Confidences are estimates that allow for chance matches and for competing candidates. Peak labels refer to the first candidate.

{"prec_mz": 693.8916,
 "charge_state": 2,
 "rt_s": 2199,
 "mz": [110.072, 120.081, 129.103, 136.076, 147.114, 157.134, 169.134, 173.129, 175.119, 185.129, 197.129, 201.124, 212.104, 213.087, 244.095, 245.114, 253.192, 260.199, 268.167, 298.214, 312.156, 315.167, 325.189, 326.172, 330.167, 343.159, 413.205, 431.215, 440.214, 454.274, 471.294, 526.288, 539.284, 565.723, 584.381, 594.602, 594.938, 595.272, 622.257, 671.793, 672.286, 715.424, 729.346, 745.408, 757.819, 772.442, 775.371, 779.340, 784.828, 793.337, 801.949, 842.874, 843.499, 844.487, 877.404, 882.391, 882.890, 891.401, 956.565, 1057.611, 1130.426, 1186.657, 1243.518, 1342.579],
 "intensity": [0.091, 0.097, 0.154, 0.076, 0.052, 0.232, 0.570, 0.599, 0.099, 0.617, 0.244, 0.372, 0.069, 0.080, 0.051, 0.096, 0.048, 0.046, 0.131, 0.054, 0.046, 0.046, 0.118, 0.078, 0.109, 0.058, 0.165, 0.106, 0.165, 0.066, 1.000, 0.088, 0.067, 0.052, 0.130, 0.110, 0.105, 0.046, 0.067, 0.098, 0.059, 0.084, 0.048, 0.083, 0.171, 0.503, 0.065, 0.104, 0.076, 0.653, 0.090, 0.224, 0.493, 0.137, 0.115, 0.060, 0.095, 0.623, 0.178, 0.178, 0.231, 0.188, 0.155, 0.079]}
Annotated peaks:
147.114 y1
260.199 y2
471.294 y4
584.381 y5
715.424 y6
772.442 y7
956.565 y9
1057.611 y10
1186.657 y11
201.124 b2
330.167 b3
431.215 b4
129.103 y1-H2O
454.274 y4-NH3
312.156 b3-H2O
413.205 b4-H2O
526.288 b5-H2O
173.129 a2
325.189 internal-IPN
Plausible peptides:
- TVETLAGMIPNLK: 0.99
Calculated mass: 1385.7588 Da
Precursor mass error: +7.1 ppm
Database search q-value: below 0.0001
Protein: Metallo-beta-lactamase family protein (DVU_2014, Q72AI0)
Neutral mass: 1385.769 Da
Stretches of unproven order: T1-V2, L5-A6, P10-N11

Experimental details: Species in the dataset: Nitratidesulfovibrio vulgaris str. Hildenborough and Methanococcus maripaludis S2. The sample: material: whole cells; medium: CCMA medium, anaerobic, 37 °C; time: stationary phase. The proteins underwent trypsin digestion. The mass spectrometer used was Orbitrap Exploris 480, with HCD as the fragmentation method.